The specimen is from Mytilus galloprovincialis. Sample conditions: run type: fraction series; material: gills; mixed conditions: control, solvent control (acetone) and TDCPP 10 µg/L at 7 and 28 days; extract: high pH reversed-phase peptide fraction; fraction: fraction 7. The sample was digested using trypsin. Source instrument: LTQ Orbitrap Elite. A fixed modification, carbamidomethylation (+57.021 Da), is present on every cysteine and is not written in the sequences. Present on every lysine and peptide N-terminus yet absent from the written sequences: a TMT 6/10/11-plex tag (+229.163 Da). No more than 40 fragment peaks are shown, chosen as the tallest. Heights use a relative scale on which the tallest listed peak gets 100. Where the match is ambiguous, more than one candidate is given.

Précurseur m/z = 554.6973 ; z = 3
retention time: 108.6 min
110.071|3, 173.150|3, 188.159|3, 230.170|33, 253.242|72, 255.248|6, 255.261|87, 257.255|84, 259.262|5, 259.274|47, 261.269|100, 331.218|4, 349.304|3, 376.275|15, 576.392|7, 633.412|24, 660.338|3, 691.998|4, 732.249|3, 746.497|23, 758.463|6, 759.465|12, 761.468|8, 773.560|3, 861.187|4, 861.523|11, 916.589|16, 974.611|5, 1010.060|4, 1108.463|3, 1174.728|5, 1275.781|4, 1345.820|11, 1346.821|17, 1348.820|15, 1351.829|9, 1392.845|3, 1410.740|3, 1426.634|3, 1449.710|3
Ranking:
* TKIDIGSIK [99%]
PTMs: only the fixed ones
Bonds covered: 7 of 8
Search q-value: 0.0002
Explained peaks: 376.28 -> y1, 576.39 -> y3, 633.41 -> y4, 746.50 -> y5, 861.52 -> y6, 974.61 -> y7, 331.22 -> b1, 916.59 -> b4, 773.56 -> a3, 230.17 -> cleaved tag